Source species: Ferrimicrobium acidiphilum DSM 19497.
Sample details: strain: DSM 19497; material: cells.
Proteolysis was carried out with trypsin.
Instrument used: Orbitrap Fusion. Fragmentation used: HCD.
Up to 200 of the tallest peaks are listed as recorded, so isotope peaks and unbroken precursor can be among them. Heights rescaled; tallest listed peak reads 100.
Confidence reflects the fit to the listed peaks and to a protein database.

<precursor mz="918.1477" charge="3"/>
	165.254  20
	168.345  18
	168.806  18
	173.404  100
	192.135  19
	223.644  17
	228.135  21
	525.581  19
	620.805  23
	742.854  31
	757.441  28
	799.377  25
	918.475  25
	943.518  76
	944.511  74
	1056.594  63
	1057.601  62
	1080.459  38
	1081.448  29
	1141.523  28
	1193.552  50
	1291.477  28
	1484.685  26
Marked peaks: b2 at 228.135 | y7 at 757.441 | y9 at 943.518 | y10 at 1056.594 | y10 isotope at 1057.601 | b12 at 1484.685
Shortlist:
  VQINEWLEEVDELVIGEAPIESLK (60%)
Precursor neutral mass: 2751.421 Da